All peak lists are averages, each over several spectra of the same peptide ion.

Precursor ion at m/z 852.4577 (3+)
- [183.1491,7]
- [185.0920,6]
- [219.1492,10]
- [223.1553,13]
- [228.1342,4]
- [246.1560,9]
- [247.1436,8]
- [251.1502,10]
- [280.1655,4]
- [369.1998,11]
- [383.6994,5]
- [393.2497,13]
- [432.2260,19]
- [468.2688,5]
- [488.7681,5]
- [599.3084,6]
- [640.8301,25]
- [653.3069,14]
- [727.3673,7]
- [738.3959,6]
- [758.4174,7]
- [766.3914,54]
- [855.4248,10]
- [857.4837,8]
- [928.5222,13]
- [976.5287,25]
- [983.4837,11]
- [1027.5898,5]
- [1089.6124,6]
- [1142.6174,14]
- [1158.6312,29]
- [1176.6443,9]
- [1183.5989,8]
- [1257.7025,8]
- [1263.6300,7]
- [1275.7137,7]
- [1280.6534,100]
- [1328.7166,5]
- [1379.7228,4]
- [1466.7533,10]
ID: HIGMVDLPLLSVPSLQQQMVGHR (0.99)
Mods: none
Bonds covered: 15 of 22
Source protein: D-2-hydroxyglutarate dehydrogenase (ydiJ, P77748)
Protein positions: 746-768
Species: Escherichia coli
Order not shown by the fragments: H1-I2, G3-D6, S14-L15, G21-R23
Fragment matches:
| m/z | ion |
|---|---|
| 185.0920 | int. PS |
| 223.1553 | a2 |
| 251.1502 | b2 |
| 369.1998 | y3 |
| 383.6994 | b7++ |
| 432.2260 | b8++ |
| 468.2688 | y4 |
| 488.7681 | b9++ |
| 599.3084 | y5 |
| 640.8301 | y11++ |
| 653.3069 | b6 |
| 727.3673 | y6 |
| 738.3959 | a7 |
| 766.3914 | b7 |
| 855.4248 | y7 |
| 976.5287 | b9 |
| 983.4837 | y8 |
| 1089.6124 | b10 |
| 1158.6312 | b11-H2O |
| 1176.6443 | b11 |
| 1183.5989 | y10 |
| 1257.7025 | b12-H2O |
| 1263.6300 | y11-NH3 |
| 1275.7137 | b12 |
| 1280.6534 | y11 |
| 1379.7228 | y12 |
| 1466.7533 | y13 |

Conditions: The sample analysed here came from Escherichia coli. Frag. method: HCD.